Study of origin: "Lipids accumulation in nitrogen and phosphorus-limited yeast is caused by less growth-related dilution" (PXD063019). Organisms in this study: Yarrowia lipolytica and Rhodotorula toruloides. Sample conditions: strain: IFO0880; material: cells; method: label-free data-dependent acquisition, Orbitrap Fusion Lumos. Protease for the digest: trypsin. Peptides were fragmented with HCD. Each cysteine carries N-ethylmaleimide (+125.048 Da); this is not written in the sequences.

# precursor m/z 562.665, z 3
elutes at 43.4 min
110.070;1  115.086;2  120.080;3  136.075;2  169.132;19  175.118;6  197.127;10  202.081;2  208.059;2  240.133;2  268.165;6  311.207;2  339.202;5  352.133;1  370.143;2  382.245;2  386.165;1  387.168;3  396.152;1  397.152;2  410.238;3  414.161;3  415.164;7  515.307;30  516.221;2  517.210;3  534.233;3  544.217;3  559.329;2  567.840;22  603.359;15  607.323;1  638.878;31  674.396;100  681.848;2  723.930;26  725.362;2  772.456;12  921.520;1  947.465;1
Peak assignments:
175.12	y(1) +R
567.84	y(11)++
603.36	y(12)++ +A
638.88	y(13)++ +A
674.40	y(14)++ +A
723.93	y(15)++ +V
772.46	y(16)++ +P
515.31	y(16)+++
240.13	b(3) +AAP
339.20	b(4) +V
410.24	b(5) +A
559.33	b(13)++
921.52	y(9)-NH3
115.09	a(2)
311.21	a(4)
382.25	a(5)
169.13	internal PV-CO
197.13	internal PV
268.17	internal APV
Top candidate: AAPVAAAPVAAARPSPIR
Certainty: 90%
Runners-up: none
Mods: none
Molecular formula: C75H128N24O20
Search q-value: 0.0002
Neutral mass: 1684.973 Da